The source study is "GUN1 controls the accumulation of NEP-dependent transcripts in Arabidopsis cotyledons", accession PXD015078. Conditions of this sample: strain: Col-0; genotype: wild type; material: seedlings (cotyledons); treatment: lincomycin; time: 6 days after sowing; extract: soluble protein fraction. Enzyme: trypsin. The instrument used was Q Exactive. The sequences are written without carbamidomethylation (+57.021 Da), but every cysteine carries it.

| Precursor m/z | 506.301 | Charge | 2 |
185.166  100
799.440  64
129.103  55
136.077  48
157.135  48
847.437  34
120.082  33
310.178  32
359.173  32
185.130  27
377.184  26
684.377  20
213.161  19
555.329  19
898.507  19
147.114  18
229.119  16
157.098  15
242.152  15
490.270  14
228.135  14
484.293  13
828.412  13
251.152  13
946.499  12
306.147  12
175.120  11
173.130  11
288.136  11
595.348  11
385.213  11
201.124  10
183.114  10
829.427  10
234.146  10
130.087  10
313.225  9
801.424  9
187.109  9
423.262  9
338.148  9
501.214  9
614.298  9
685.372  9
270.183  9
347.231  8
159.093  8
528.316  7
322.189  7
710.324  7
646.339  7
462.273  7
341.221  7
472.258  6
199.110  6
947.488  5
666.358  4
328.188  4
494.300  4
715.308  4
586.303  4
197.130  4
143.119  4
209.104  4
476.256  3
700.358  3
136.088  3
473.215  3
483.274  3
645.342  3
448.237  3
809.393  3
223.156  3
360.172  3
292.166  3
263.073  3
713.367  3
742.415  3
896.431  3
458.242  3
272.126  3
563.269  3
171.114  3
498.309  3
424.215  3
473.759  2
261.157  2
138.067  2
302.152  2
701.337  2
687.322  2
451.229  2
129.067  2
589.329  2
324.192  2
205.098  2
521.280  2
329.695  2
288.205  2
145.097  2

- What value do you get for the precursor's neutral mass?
  Result 1010.587 Da; calc: (m/z − 1.00728) × 2.

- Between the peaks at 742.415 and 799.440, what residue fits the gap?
  They sit 57.025 apart, and that matches glycine (G) (residue mass 57.021).

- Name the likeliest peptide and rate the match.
  IVGFTAIYK, probability 99%

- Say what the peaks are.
  immonium F (120.082), y1-H2O (129.103), y1-NH3 (130.087), immonium Y (136.077), y1 (147.114), a2 (185.166), b2 (213.161), b3 (270.183), GFT-H2O internal (288.136), y2-H2O (292.166), GFT internal (306.147), y2 (310.178), GFTA internal (377.184), y3 (423.262), y4 (494.300), y5 (595.348), y6 (742.415), y7 (799.440), y8 (898.507)

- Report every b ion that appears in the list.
  b2 and b3.

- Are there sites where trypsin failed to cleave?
  Missed cleavages: none.

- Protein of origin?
  Histone acetyltransferase type B catalytic subunit (HAG2, Q9FJT8), residues 226 to 234 (shared; other genes: 3).